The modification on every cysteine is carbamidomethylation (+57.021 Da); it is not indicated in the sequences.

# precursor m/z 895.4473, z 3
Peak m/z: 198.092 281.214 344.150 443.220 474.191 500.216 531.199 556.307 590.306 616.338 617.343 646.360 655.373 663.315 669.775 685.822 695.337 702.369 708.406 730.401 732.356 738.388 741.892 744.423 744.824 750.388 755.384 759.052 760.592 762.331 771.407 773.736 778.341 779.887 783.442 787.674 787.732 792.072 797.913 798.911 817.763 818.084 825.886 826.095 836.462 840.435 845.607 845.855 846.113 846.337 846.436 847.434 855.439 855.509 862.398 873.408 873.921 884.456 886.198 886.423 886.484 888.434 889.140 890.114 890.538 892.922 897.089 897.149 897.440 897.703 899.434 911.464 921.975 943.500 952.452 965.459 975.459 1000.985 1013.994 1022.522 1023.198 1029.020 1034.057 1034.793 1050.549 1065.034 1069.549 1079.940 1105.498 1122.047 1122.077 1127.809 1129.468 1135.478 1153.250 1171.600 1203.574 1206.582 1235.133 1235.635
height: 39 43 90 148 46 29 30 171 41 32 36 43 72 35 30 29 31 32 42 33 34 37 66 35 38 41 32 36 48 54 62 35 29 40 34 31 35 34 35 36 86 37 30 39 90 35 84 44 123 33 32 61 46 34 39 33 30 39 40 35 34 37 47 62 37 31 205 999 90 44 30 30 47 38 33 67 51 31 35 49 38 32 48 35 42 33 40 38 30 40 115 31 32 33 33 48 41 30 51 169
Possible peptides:
1. SQQVIVQGVHELYDLEETPVSWK - 99%
Formula: C121H186N30O39; Calculated mass: 2683.3493 Da; Share of listed intensity explained: 16%; Order not fixed by the main ion series: S1-Q2, H10-Y13, E17-T18, P19-K23
Annotation: b3 at 344.150 | b4 at 443.220 | b5 at 556.307 | y5 at 616.338 | b6 at 655.373 | b7 at 783.442 | b14 2+ at 798.911 | b8 at 840.435 | y7 at 846.436 | b15 2+ at 855.439 | y14 2+ at 873.408 | b16-NH3 2+ at 911.464 | y8 at 975.459 | y18 2+ at 1065.034 | y10 at 1203.574 | y21 2+ at 1235.133

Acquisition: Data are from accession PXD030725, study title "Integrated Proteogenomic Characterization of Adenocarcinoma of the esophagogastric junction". The sample comes from Homo sapiens. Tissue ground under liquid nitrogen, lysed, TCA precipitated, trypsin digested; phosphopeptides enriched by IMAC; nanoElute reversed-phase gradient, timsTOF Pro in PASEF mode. Sample conditions: material: esophagogastric junction tissue. The proteins had been digested by trypsin.